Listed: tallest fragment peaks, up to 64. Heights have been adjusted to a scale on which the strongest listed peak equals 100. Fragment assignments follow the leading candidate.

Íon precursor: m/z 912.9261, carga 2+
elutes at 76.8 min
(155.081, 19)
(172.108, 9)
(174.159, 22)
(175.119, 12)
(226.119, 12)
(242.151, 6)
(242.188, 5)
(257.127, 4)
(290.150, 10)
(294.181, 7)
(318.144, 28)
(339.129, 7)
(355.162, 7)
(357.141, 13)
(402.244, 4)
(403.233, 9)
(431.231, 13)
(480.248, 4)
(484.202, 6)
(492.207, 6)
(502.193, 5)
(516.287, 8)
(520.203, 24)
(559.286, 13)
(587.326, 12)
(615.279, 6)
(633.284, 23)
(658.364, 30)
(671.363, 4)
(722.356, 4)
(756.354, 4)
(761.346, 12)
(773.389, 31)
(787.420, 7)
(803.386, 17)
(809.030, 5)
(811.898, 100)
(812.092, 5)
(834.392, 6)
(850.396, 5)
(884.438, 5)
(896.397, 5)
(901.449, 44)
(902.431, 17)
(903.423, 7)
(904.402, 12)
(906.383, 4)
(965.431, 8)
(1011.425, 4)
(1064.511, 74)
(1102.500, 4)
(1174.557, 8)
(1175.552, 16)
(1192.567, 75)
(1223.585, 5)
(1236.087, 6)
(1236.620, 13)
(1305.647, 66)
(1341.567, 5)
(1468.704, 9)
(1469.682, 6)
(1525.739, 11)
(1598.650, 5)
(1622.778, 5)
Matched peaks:
* 175.12 = y1 +R
* 402.24 = y3 +NL
* 516.29 = y4 +N
* 587.33 = y5 +A
* 658.36 = y6 +A
* 773.39 = y7 +D
* 901.45 = y8 +Q
* 1064.51 = y9 +Y
* 1192.57 = y10 +Q
* 1305.65 = y11 +L
* 1468.70 = y12 +Y
* 1525.74 = y13 +G
* 1622.78 = y14 +P
* 811.90 = y14++
* 357.14 = b4
* 520.20 = b5 +Y
* 633.28 = b6 +L
* 761.35 = b7 +Q
* 756.35 = y7-NH3
* 1174.56 = y10-H2O
* 1175.55 = y10-NH3
* 803.39 = y14-NH3++
* 339.13 = b4-H2O
* 502.19 = b5-H2O
* 615.28 = b6-H2O
* 492.21 = a5
* 155.08 = internal-PG
* 242.15 = internal-LQ
* 318.14 = internal-PGY
* 431.23 = internal-PGYL
* 559.29 = internal-PGYLQ
Call: SDPGYLQYQDAANNLR
Probability correct: 0.99
Calculated monoisotopic mass: 1823.8438 Da | Precursor error: -3.4 ppm | Share of listed intensity explained: 75% | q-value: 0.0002 | Observed mass: 1823.838 Da | Specificity: one end was not made by the enzyme | Residues the ladder does not order: S1-D2, N14-L15

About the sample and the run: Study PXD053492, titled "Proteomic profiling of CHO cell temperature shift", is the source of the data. Sample source (organism): Cricetulus griseus. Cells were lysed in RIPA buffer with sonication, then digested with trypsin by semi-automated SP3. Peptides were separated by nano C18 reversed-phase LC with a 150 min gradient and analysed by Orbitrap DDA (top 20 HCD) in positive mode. The sample: strain: CHO-K1 (monoclonal antibody producing); material: cells; medium: SFM-II; treatment: 37 °C (no shift). The proteins underwent trypsin digestion. The mass spectrometer used was Orbitrap Eclipse, with HCD as the fragmentation method.